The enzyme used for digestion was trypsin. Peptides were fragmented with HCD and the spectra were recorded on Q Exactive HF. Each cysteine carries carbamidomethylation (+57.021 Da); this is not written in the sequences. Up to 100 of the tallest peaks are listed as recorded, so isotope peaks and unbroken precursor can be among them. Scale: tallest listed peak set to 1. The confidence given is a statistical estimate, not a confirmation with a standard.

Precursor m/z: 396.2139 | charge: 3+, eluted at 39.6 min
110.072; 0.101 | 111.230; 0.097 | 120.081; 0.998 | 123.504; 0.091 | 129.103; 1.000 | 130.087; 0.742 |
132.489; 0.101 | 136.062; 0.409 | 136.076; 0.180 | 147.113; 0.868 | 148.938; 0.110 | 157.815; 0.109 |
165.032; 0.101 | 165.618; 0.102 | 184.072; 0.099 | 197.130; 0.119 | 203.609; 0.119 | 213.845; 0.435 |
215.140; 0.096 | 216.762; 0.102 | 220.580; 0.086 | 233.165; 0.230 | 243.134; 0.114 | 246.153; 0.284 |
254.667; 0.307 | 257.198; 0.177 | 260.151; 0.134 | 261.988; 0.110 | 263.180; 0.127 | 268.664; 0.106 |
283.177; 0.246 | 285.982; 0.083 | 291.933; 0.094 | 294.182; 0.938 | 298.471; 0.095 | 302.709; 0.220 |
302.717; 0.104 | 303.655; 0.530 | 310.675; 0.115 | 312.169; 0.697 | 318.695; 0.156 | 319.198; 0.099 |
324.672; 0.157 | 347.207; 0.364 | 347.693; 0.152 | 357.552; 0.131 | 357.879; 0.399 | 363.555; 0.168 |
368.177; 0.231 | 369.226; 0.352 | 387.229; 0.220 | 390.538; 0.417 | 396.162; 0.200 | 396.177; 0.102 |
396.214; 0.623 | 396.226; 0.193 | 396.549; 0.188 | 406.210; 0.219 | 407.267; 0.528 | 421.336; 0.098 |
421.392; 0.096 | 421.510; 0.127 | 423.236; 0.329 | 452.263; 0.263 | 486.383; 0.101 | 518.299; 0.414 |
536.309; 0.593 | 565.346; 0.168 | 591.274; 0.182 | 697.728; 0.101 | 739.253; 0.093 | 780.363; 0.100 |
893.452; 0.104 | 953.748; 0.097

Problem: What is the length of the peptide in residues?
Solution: 9 residues.

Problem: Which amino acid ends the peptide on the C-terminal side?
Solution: Lysine (K).

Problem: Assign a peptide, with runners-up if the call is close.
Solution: KKS(ph)NLELFK
Match confidence: 99%

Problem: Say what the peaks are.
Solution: b(2)++ at 129.103, immonium F at 120.081, y(2)+ at 294.182, y(1)+ at 147.113, y(1)-NH3+ at 130.087, parent+++ at 396.214, y(4)+ at 536.309, y(3)+ at 407.267, parent-NH3+++ at 390.538, y(4)-H2O+ at 518.299, parent+++ isotope at 396.549, b(2)+ at 257.198, parent-H3PO4+++ at 363.555, int(LE) at 243.134, b(7)+ at 893.452, b(6)+ at 780.363, int(LE-CO) at 215.140

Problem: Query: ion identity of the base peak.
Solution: m/z 129.103 is identified as b(2)++, representing the first 2 residues (KK), charge 2+.